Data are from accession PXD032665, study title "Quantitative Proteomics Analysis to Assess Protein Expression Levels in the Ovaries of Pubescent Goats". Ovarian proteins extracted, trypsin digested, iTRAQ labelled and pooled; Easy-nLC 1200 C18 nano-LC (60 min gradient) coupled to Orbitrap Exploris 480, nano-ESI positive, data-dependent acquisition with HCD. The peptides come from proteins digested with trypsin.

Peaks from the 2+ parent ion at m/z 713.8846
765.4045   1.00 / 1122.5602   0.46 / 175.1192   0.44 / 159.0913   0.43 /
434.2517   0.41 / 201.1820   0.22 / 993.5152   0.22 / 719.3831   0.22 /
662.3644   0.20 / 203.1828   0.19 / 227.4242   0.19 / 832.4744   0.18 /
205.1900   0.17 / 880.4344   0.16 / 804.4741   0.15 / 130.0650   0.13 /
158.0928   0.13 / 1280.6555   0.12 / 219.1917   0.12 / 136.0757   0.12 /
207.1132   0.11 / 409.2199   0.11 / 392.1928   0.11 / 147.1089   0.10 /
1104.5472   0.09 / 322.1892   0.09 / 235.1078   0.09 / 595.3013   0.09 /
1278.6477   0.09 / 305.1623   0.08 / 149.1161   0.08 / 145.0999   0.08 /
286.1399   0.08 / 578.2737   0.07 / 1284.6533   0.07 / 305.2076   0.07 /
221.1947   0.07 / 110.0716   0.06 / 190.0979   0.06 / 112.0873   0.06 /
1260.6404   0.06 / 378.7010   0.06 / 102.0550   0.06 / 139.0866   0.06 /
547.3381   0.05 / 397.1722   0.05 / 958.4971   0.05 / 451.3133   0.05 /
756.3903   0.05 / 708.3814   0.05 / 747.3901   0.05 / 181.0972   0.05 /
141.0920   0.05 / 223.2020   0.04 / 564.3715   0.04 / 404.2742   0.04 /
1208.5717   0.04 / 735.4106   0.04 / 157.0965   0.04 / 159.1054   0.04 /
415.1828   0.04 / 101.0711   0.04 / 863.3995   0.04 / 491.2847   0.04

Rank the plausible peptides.
(itraq8)-ELDGLWSFR, 99%

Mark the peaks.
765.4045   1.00 [y6] / 1122.5602   0.46 [none] / 175.1192   0.44 [y1] / 159.0913   0.43 [imm W] /
434.2517   0.41 [b1] / 201.1820   0.22 [none] / 993.5152   0.22 [y8] / 719.3831   0.22 [b4] /
662.3644   0.20 [b3] / 203.1828   0.19 [none] / 227.4242   0.19 [none] / 832.4744   0.18 [b5] /
205.1900   0.17 [none] / 880.4344   0.16 [y7] / 804.4741   0.15 [a5] / 130.0650   0.13 [none] /
158.0928   0.13 [y1-NH3] / 1280.6555   0.12 [none] / 219.1917   0.12 [none] / 136.0757   0.12 [none] /
207.1132   0.11 [internal SF-CO] / 409.2199   0.11 [y3] / 392.1928   0.11 [y3-NH3] / 147.1089   0.10 [none] /
1104.5472   0.09 [none] / 322.1892   0.09 [y2] / 235.1078   0.09 [internal SF] / 595.3013   0.09 [y4] /
1278.6477   0.09 [none] / 305.1623   0.08 [y2-NH3] / 149.1161   0.08 [none] / 145.0999   0.08 [none] /
286.1399   0.08 [internal LDG] / 578.2737   0.07 [y4-NH3] / 1284.6533   0.07 [none] / 305.2076   0.07 [none] /
221.1947   0.07 [none] / 110.0716   0.06 [none] / 190.0979   0.06 [none] / 112.0873   0.06 [imm R-NH3] /
1260.6404   0.06 [none] / 378.7010   0.06 [none] / 102.0550   0.06 [imm E] / 139.0866   0.06 [none] /
547.3381   0.05 [b2] / 397.1722   0.05 [none] / 958.4971   0.05 [none] / 451.3133   0.05 [none] /
756.3903   0.05 [none] / 708.3814   0.05 [y5] / 747.3901   0.05 [y6-H2O] / 181.0972   0.05 [none] /
141.0920   0.05 [none] / 223.2020   0.04 [none] / 564.3715   0.04 [none] / 404.2742   0.04 [none] /
1208.5717   0.04 [none] / 735.4106   0.04 [none] / 157.0965   0.04 [none] / 159.1054   0.04 [none] /
415.1828   0.04 [none] / 101.0711   0.04 [none] / 863.3995   0.04 [y7-NH3] / 491.2847   0.04 [none]

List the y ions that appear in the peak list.
y1, y2, y3, y4, y5, y6, y7 and y8.

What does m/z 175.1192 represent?
m/z 175.1192 = y1; the last residue (R), charge 1+.

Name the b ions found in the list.
b1, b2, b3, b4 and b5.